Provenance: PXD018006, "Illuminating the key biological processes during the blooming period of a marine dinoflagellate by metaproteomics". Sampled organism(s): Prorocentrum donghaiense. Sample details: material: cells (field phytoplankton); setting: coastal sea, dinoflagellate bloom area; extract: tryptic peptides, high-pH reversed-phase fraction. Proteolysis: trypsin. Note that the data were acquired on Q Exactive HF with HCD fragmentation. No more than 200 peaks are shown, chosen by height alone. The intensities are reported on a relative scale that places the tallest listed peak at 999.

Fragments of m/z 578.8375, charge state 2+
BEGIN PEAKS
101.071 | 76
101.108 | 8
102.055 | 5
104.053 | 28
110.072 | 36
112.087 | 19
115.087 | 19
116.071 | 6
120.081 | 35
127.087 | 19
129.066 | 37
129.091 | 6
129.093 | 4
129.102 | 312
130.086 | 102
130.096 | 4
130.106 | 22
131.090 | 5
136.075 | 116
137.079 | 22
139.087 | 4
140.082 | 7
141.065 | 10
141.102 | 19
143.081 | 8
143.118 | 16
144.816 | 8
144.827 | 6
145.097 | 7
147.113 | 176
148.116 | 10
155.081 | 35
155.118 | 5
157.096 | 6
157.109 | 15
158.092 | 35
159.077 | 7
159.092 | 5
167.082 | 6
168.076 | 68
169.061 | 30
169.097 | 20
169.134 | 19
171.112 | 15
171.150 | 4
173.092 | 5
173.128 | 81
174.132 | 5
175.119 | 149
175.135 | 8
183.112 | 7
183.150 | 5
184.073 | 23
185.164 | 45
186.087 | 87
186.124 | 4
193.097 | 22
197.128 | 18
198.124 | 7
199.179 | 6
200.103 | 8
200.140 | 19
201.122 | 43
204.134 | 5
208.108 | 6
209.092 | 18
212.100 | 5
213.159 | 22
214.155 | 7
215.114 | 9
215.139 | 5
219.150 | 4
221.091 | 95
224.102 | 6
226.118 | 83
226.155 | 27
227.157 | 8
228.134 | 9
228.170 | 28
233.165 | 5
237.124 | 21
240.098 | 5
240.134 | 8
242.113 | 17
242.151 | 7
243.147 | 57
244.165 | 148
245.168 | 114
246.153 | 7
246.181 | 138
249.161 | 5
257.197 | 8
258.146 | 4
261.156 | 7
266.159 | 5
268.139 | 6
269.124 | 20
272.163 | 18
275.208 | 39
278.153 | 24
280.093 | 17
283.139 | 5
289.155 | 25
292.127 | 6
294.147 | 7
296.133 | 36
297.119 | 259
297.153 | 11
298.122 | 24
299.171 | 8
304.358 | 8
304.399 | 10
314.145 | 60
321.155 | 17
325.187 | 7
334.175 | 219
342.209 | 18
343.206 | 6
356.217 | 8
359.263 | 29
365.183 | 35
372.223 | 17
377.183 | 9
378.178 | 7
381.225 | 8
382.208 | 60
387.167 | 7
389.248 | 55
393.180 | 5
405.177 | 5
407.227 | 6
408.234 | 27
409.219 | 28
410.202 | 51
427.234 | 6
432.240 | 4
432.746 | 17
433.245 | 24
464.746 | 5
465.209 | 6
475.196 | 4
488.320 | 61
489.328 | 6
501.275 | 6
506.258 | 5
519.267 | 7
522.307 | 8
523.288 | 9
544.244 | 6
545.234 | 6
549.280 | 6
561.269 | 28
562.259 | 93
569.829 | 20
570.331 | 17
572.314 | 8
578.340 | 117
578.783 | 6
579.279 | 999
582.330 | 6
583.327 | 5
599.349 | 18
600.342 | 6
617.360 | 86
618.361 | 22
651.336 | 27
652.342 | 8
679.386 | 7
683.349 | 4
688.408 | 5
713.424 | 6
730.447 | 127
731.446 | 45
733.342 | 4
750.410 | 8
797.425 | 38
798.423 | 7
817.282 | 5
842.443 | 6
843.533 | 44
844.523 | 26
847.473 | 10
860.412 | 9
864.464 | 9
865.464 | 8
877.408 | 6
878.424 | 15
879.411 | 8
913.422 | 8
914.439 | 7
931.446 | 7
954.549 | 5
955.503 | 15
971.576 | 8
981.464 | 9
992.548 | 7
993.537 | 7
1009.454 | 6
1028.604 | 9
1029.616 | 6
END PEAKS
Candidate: QGQILEVNKK (99%)
Mods: none; Formula: C50H89N15O16; Calculated monoisotopic mass: 1155.6612 Da; Precursor error: -0.6 ppm; Share of listed intensity explained: 34%; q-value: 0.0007; Neutral mass: 1155.660 Da; Order not shown by the fragments: none
What each peak is: 129.102 = y1-H2O; 297.119 = b3-NH3; 147.113 = y1; 730.447 = y6; 130.086 = y1-NH3; 186.087 = b2; 617.360 = y5; 101.071 = a1; 168.076 = b2-H2O; 488.320 = y4; 314.145 = b3; 389.248 = y3; 410.202 = b4-NH3; 731.446 = y6 iso1; 843.533 = y7; 275.208 = y2; 296.133 = b3-H2O; 158.092 = a2; 169.061 = b2-NH3; 409.219 = b4-H2O; 651.336 = b6-H2O; 298.122 = b3-NH3 iso1; 618.361 = y5 iso1; 130.106 = y1-H2O iso1; 569.829 = precursor-H2O 2+; 599.349 = y5-H2O; 570.331 = precursor-H2O 2+ iso1; 372.223 = y3-NH3; 148.116 = y1 iso1; 1028.604 = y9; 864.464 = b8-H2O; 523.288 = b5-NH3; 101.108 = K immonium; 750.410 = b7-H2O; 652.342 = b6-H2O iso1; 865.464 = b8-H2O iso1; 971.576 = y8; 257.197 = y2-H2O; 522.307 = b5-H2O; 299.171 = GQI internal; 356.217 = ILE internal; 992.548 = b9-H2O; 993.537 = b9-NH3; 1029.616 = y9 iso1; 427.234 = b4; 713.424 = y6-NH3; 489.328 = y4 iso1; 600.342 = y5-NH3; 954.549 = y8-NH3; 102.055 = E immonium; 131.090 = y1-NH3 iso1